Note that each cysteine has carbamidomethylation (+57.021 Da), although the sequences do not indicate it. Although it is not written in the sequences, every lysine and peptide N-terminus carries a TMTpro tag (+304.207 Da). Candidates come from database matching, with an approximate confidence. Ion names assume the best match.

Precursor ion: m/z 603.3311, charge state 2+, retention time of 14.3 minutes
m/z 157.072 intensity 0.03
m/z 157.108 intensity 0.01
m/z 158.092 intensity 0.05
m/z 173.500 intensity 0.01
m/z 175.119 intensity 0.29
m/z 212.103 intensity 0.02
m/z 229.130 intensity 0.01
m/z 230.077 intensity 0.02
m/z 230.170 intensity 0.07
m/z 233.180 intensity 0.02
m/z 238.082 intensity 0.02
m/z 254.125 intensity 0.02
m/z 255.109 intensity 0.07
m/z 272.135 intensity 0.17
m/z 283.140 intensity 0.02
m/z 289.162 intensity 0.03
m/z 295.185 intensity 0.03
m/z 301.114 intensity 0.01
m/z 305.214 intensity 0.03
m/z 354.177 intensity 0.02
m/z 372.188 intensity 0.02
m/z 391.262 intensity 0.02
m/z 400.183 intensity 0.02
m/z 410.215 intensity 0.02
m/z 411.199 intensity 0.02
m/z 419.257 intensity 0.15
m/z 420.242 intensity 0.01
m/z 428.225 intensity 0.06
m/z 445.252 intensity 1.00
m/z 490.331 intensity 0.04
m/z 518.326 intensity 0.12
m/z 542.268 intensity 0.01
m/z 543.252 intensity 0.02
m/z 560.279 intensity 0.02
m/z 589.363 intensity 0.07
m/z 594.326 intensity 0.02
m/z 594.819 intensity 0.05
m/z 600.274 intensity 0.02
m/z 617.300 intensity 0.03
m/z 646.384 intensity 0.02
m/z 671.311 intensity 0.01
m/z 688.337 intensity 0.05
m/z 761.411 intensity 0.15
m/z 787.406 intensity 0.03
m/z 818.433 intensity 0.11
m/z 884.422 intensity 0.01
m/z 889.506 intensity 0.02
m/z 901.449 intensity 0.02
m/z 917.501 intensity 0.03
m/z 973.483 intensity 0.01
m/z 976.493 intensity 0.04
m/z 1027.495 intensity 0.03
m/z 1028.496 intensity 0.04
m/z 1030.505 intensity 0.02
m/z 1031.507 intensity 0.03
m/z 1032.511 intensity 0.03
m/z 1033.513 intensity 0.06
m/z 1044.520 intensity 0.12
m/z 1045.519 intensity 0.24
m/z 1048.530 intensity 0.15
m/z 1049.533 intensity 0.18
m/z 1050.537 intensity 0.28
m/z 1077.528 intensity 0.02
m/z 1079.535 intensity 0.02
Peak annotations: 445.252 is y4; 175.119 is y1; 272.135 is y2-NH3; 419.257 is b1; 761.411 is b5; 518.326 is b2; 818.433 is b6; 589.363 is b3; 428.225 is y4-NH3; 158.092 is y1-NH3; 688.337 is y7; 594.819 is precursor-NH3^2+; 490.331 is a2; 787.406 is y8; 289.162 is y2; 617.300 is y6; 305.214 is intact tag; 917.501 is b7; 543.252 is y5-NH3; 646.384 is b4; 600.274 is y6-NH3; 391.262 is a1; 560.279 is y5; 594.326 is precursor-H2O^2+; 889.506 is a7; 230.077 is int(GDG); 671.311 is y7-NH3; 301.114 is int(AGDG); 542.268 is y5-H2O; 157.108 is y1-H2O
First choice: NVAGDGVNR (confident, 99%)
Monoisotopic mass: 1204.6485 Da
Precursor mass error: -0.7 ppm
Explained intensity: 61%
Bonds covered: 8 of 8
Source protein: Rabphilin-3A (Rph3a, P47709)
Position in protein: 85-93
Species: Rattus norvegicus
Neutral mass: 1204.648 Da
Order not fixed by the main ion series: none

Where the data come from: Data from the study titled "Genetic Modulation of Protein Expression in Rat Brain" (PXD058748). Sample origin: Rattus norvegicus. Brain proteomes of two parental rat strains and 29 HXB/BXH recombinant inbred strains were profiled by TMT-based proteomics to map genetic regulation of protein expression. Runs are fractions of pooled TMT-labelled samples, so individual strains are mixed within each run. Sample details: material: whole brain. Cleaved with trypsin. Fragmentation was carried out by HCD, with Orbitrap Fusion as the instrument.